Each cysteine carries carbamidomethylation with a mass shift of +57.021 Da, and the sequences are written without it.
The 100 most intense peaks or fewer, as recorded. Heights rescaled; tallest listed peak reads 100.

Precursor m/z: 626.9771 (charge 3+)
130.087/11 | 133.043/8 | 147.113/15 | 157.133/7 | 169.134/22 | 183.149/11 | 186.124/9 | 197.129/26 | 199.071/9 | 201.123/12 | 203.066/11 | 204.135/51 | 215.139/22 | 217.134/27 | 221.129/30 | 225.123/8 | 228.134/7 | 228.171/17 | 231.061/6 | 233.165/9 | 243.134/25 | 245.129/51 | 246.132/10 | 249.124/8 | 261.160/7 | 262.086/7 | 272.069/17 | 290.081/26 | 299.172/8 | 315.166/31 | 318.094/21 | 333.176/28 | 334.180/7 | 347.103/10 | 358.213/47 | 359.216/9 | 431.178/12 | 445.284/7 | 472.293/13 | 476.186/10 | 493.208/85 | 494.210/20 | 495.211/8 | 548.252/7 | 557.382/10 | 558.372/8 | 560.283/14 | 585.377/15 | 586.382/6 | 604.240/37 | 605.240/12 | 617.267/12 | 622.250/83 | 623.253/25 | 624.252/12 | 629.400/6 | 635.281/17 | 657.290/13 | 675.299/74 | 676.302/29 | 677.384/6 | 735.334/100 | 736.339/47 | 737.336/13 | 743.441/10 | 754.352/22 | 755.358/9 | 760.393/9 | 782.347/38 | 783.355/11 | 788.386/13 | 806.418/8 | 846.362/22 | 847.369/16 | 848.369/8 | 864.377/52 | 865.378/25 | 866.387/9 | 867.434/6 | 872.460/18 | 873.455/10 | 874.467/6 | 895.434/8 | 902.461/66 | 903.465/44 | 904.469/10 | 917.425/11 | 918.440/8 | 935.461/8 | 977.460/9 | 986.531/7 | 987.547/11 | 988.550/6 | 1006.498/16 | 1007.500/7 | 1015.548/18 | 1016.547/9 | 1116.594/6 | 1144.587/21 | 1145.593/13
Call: KVPFLSDDLELECEGK, very strong
Modifications: only the fixed ones
Calculated mass: 1877.9081 Da
Explained intensity: 80%
Bond coverage: 11 of 15
Protein match: Photosystem I reaction center subunit N, chloroplastic (LOC100306036, C6SXP5)
Organism: Glycine max
Observed mass: 1877.909 Da
Residues the ladder does not order: K1-V2, P3-F4, S6-D8
Ions assigned: 130.087 is y1-NH3; 133.043 is imm(C(cam)); 147.113 is y1; 169.134 is internal VP-CO; 186.124 is y2-H2O; 197.129 is internal VP; 201.123 is internal LS; 203.066 is internal SD; 204.135 is y2; 215.139 is internal LE-CO; 217.134 is internal PF-CO; 225.123 is internal LE-H2O; 228.134 is b4-NH3++; 228.171 is b2; 231.061 is internal DD; 233.165 is internal FL-CO; 243.134 is internal LE; 245.129 is internal PF; 246.132 is internal PF iso1; 261.160 is internal FL; 262.086 is internal EC-CO; 272.069 is internal EC-H2O; 290.081 is internal EC; 315.166 is y3-H2O; 318.094 is internal SDD; 333.176 is y3; 334.180 is y3 iso1; 347.103 is internal CEG; 358.213 is internal PFL; 359.216 is internal PFL iso1; 431.178 is internal LSDD; 472.293 is b4; 476.186 is y4-NH3; 493.208 is y4; 494.210 is y4 iso1; 495.211 is y4 iso2; 557.382 is a5; 585.377 is b5; 586.382 is b5 iso1; 604.240 is y5-H2O; 605.240 is y5-H2O iso1; 622.250 is y5; 623.253 is y5 iso1; 624.252 is y5 iso2; 675.299 is internal PFLSDD; 676.302 is internal PFLSDD iso1; 735.334 is y6; 736.339 is y6 iso1; 737.336 is y6 iso2; 846.362 is y7-H2O; 847.369 is y7-H2O iso1; 848.369 is y7-H2O iso2; 864.377 is y7; 865.378 is y7 iso1; 866.387 is y7 iso2; 874.467 is a8; 902.461 is b8; 903.465 is b8 iso1; 904.469 is b8 iso2; 977.460 is y8; 987.547 is a9; 988.550 is a9 iso1; 1015.548 is b9; 1016.547 is b9 iso1; 1116.594 is a10; 1144.587 is b10; 1145.593 is b10 iso1

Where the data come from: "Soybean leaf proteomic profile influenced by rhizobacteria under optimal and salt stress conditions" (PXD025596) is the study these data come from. Species: Glycine max. Soybean seeds were inoculated with the rhizobacteria Rhizobium sp. SL42, Hydrogenophaga sp. SL48, or both, with or without Bradyrhizobium japonicum, and grown under optimal or 150 mM NaCl conditions. Leaf proteomes were compared between inoculated and control plants to study growth promotion and salt stress responses. Sample conditions: material: leaf; setting: growth chamber, vermiculite; time: 28 days after planting. Digestion was done with trypsin. Source instrument: Q Exactive HF.